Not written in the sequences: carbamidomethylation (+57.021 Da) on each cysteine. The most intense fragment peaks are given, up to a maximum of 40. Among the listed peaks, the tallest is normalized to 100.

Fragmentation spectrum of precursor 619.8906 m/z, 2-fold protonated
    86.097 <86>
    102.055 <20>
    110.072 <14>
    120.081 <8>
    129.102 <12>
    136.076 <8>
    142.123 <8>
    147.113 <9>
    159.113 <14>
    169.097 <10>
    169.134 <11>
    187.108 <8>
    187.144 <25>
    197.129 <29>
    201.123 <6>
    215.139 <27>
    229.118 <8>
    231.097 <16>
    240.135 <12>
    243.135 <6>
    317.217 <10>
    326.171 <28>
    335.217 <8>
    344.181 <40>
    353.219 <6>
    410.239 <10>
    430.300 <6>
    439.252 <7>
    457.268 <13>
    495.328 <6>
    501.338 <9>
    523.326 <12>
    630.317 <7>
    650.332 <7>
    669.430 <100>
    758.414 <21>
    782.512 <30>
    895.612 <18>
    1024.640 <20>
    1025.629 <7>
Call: LTELLPAALGLK
Confidence in the match: 0.99
Mods: none
Formula: C58H103N13O16
Precursor mass error: +1.7 ppm
Explained intensity: 79%
Bond coverage: 8 of 11
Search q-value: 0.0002
Protein's organism: Anaerostipes caccae
Order taken from the database: L1-T2, P6-A7, G10-L11
Peak assignments: 86.097 L/I immonium | 102.055 E immonium | 129.102 y1-H2O | 147.113 y1 | 169.097 internal PA | 187.144 a2 | 197.129 b2-H2O | 215.139 b2 | 231.097 internal TE | 240.135 internal PAA | 243.135 internal EL | 317.217 y3 | 326.171 b3-H2O | 335.217 y7 2+ | 344.181 b3 | 353.219 internal LPAA | 410.239 internal PAALG | 430.300 y4 | 439.252 b4-H2O | 457.268 b4 | 501.338 y5 | 523.326 internal PAALGL | 669.430 y7 | 782.512 y8 | 1024.640 y10

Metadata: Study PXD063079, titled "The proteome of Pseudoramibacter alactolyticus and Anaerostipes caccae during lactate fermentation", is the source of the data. The study covers Anaerostipes caccae and Pseudoramibacter alactolyticus. The sample: material: cells; time: mid-exponential phase. Protease used: trypsin. MS instrument: Q Exactive | fragmentation: HCD.